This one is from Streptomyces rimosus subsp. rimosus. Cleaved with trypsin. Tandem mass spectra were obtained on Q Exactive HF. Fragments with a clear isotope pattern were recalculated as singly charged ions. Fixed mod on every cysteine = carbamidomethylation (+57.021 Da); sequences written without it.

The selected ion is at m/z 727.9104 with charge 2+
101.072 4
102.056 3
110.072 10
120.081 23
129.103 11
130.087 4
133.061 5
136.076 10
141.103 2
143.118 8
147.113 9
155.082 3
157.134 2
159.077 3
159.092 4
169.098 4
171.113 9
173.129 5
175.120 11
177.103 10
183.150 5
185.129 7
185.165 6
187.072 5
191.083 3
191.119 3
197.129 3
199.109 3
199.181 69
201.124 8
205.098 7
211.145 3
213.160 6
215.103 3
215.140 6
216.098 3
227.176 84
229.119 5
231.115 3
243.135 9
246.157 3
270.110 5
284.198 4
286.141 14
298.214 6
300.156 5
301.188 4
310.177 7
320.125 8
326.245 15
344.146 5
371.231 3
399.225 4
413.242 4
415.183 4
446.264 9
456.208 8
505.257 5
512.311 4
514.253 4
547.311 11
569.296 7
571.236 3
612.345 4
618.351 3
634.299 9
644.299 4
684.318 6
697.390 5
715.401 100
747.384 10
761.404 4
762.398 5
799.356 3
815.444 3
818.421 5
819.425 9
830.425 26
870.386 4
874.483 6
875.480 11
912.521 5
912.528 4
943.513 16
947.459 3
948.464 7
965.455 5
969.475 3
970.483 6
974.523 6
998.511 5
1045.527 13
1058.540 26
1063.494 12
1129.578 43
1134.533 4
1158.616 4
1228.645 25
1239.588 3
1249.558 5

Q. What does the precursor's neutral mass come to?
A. Evaluating 2 × (m/z − 1.00728) gives 1453.806 Da.

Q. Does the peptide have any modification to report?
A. No reportable modification.

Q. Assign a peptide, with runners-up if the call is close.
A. LLVADLDPATGELK (confidence 99%)

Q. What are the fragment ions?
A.
102.056: immonium E
129.103: y1-H2O
130.087: y1-NH3
141.103: internal-PA-CO
143.118: internal-VA-CO
147.113: y1
159.077: internal-TG
169.098: internal-PA
171.113: internal-VA
185.165: internal-LV-CO
187.072: internal-AD
199.181: a2
201.124: internal-DL-CO
213.160: internal-LV
215.140: internal-EL-CO
227.176: b2
229.119: internal-DL
243.135: internal-EL
284.198: internal-LVA
286.141: internal-VAD
300.156: internal-ADL
326.245: b3
344.146: internal-DLD
371.231: y3-H2O
399.225: internal-LVAD
415.183: internal-ADLD
446.264: y4
456.208: internal-PATGE
512.311: b5
547.311: y5
569.296: internal-PATGEL
618.351: y6
697.390: y7-H2O
715.401: y7
830.425: y8
943.513: y9
1058.540: y10
1129.578: y11
1228.645: y12

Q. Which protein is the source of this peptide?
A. Guanosine-5'-triphosphate,3'-diphosphate pyrophosphatase (gppA1, A0ABY3Z4U9), residues 16 to 29.

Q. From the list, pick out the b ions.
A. b2, b3 and b5.

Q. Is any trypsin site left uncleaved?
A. Zero missed sites.

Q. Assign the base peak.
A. Identity of m/z 715.401: y7 - the last 7 residues (PATGELK), charge 1+.